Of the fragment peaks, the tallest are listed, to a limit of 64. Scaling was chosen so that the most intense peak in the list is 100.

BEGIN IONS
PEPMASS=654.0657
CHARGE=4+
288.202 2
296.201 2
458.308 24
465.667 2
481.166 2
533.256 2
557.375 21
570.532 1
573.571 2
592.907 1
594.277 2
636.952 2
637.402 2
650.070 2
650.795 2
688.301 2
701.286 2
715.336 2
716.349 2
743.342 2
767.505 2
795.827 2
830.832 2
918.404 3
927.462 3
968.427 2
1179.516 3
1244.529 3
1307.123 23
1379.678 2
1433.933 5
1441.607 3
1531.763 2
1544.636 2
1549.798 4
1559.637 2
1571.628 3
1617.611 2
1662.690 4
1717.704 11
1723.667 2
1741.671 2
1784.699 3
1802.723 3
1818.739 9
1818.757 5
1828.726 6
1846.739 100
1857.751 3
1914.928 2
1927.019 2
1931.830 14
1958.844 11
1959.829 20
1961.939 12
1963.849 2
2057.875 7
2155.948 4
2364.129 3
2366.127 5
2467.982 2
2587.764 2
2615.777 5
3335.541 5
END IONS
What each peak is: 288.202 -> y2 +IR, 458.308 -> y4 +VA, 557.375 -> y5 +V, 767.505 -> y7 +IP, 1379.678 -> y13, 1549.798 -> y15 +GL, 715.336 -> b6, 701.286 -> b12(2+), 830.832 -> b15(2+) +STA, 1717.704 -> b16 +G, 1846.739 -> b17 +E, 1959.829 -> b18 +I, 2155.948 -> b20 +PV, 637.402 -> y6-NH3, 1531.763 -> y15-H2O, 1571.628 -> b14-H2O, 1828.726 -> b17-H2O, 1818.739 -> a17, 1931.830 -> a18, 1307.123 -> parent(2+)
Candidate peptides: {"TFSHELSDFGLESTAGEIPVVAIR, carrying a calcium ion in place of two protons (+37.947 Da) at an undetermined site": "40%", "another sequence or form": "60%"}

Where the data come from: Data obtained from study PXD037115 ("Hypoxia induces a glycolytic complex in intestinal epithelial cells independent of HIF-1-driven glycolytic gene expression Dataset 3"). The sample was taken from Homo sapiens. The peptides result from digestion with trypsin. Note that the instrument was Q Exactive. Peaks come from MaxQuant's processed lists, in which most multiply charged fragments are given as 1+.